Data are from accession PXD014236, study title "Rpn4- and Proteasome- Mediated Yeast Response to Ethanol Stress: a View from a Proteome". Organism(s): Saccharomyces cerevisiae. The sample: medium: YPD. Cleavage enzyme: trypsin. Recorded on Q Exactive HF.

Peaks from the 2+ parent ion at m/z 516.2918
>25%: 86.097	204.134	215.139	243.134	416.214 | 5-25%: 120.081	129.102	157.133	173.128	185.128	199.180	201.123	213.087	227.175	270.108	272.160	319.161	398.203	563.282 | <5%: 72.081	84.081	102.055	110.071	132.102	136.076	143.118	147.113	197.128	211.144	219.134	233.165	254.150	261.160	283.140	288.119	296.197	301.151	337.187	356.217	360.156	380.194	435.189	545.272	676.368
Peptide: IELLFPDGK (confidence 0.99)
Calculated mass: 1030.5699 Da | Backbone bonds with an ion: 7 of 8 | Protein match: Methionine aminopeptidase 2 (MAP2, P38174) | Measured neutral mass: 1030.569 Da | Order not fixed by the main ion series: I1-E2
Peaks accounted for: 86.097 is imm(L/I), 416.214 is y4, 215.139 is a2, 243.134 is b2, 204.134 is y2, 563.282 is y5, 120.081 is imm(F), 319.161 is y3, 398.203 is y4-H2O, 129.102 is y1-H2O, 199.180 is internal LL-CO, 227.175 is internal LL, 270.108 is internal PDG, 213.087 is internal PD, 102.055 is imm(E), 356.217 is b3, 360.156 is internal FPD, 84.081 is imm(K-NH3), 545.272 is y5-H2O, 147.113 is y1, 233.165 is internal LF-CO, 676.368 is y6, 261.160 is internal LF, 301.151 is y3-H2O